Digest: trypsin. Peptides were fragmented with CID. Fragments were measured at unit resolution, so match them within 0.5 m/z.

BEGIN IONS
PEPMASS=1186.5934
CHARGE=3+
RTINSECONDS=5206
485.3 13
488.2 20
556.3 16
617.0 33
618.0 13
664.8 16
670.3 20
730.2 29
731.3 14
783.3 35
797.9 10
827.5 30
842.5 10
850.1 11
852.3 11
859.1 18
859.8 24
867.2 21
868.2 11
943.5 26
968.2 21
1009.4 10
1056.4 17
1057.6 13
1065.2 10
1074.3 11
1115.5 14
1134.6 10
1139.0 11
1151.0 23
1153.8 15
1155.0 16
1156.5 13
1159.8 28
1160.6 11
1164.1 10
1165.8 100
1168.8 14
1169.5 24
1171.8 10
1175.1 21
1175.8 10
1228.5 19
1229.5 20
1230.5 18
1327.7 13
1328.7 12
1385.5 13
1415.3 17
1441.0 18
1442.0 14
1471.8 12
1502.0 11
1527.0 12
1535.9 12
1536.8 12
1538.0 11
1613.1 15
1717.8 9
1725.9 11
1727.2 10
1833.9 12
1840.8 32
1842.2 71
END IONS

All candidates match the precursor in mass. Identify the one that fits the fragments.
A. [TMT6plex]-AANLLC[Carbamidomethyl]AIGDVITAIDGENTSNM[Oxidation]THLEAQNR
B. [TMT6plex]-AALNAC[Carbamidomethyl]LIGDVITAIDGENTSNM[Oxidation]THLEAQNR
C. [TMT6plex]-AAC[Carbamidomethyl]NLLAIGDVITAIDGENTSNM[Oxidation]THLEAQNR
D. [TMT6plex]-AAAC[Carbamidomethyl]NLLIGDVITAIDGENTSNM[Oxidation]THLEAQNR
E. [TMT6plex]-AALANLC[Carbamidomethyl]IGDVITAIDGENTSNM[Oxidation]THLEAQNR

Which one? E, [TMT6plex]-AALANLC[Carbamidomethyl]IGDVITAIDGENTSNM[Oxidation]THLEAQNR. Count of matched b and y ions: 21 for A, 23 for B, 20 for C, 20 for D and 26 for E.

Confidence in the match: confident, 99%
Interpreted peaks: 488.2 y4, 617.0 y5, 730.2 y6, 867.2 y7, 968.2 y8, 1115.5 y9, 1229.5 y10, 859.8 y15++, 1009.4 y18++, 1165.8 y21++, 1502.0 y27++, 485.3 b3, 556.3 b4, 670.3 b5, 783.3 b6, 943.5 b7, 1056.4 b8, 1228.5 b10, 1327.7 b11, 1725.9 b15, 1840.8 b16, 1535.9 b27++, 618.0 y5 isotope, 731.3 y6 isotope, 868.2 y7 isotope, 1057.6 b8 isotope, 1230.5 y10 isotope, 1328.7 b11 isotope